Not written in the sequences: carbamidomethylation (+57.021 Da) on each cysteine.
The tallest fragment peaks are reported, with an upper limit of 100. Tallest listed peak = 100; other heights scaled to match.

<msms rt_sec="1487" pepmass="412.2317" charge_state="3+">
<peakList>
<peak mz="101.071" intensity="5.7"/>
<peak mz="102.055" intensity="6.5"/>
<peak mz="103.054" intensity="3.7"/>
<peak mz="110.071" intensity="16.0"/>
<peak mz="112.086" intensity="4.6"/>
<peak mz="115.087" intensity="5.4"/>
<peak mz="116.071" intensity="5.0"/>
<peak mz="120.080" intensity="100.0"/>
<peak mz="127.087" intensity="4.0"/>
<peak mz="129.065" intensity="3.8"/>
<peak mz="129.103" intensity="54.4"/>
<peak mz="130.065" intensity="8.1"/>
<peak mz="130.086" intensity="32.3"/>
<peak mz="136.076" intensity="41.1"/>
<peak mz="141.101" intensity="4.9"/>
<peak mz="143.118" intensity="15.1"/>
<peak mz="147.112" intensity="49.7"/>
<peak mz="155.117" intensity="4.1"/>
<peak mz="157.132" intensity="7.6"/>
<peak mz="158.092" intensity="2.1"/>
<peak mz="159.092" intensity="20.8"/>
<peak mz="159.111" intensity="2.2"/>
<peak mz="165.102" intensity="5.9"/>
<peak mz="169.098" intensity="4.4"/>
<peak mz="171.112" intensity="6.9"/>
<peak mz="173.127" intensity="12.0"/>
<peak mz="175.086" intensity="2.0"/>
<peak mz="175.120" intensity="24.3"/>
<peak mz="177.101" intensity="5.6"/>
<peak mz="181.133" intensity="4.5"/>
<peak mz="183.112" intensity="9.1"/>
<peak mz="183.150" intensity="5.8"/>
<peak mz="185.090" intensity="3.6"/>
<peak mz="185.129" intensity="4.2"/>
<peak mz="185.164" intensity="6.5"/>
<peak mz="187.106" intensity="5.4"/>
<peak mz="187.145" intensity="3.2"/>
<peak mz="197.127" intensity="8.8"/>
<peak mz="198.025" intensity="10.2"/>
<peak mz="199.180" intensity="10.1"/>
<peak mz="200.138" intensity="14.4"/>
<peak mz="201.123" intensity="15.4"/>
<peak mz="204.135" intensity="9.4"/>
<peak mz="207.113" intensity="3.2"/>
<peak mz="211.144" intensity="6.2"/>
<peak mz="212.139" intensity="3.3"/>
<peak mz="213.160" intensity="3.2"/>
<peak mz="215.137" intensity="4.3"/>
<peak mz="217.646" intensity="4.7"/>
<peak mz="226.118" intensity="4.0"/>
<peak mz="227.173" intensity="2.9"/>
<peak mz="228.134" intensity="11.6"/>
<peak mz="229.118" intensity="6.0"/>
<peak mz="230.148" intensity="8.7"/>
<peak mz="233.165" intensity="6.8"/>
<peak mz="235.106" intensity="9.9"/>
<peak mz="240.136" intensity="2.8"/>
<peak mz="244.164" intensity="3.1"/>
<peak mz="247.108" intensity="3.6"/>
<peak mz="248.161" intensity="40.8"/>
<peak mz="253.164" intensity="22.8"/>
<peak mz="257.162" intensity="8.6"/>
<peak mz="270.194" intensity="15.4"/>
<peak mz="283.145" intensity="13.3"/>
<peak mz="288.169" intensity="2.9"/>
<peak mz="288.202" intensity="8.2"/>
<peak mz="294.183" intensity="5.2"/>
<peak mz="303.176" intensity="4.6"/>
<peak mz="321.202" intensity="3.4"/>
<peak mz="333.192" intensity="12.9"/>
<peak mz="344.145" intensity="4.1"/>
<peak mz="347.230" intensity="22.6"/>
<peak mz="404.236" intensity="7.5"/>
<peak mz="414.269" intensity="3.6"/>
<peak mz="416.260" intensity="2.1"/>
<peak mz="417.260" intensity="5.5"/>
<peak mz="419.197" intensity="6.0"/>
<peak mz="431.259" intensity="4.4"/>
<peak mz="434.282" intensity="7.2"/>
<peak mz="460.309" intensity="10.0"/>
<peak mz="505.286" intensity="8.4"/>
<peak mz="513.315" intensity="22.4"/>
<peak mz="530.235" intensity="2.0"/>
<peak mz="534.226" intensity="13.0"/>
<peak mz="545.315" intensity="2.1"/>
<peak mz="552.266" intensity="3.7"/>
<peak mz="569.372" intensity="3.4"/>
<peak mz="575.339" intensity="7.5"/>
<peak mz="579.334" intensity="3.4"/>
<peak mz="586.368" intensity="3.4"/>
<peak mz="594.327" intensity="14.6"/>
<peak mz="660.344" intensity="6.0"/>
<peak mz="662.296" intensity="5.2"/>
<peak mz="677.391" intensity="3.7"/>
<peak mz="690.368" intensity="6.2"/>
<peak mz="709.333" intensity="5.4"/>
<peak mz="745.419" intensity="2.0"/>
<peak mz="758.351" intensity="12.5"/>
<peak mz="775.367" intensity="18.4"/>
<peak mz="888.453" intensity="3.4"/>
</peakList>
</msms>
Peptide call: IRFQDDLVTK - very strong, 99%
Modifications: none; Mass error: +1.2 ppm; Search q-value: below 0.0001; Neutral mass: 1233.673 Da; Residues whose order the peaks leave open: I1-R2
Annotation: [(101.071, "imm(Q)"), (112.086, "imm(R-NH3)"), (116.071, "y2-NH3++"), (120.080, "imm(F)"), (127.087, "b2-NH3++"), (129.103, "y1-H2O"), (130.086, "y1-NH3"), (147.112, "y1"), (230.148, "y2-H2O"), (248.161, "y2"), (253.164, "b2-NH3"), (270.194, "b2"), (288.169, "y5++"), (344.145, "int DDL"), (347.230, "y3"), (417.260, "b3"), (460.309, "y4"), (545.315, "b4"), (575.339, "y5"), (660.344, "b5"), (690.368, "y6"), (758.351, "b6-NH3"), (775.367, "b6"), (888.453, "b7")]

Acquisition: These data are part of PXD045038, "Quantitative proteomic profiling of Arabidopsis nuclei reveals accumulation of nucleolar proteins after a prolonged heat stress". Species: Arabidopsis thaliana. Sample conditions: strain: Col-0; material: seedling nuclei; time: 15-day-old seedlings; medium: MS medium with 1% sucrose; extract: nuclear protein extract. Enzymatic digestion was performed using trypsin. Acquisition instrument: Q Exactive Plus.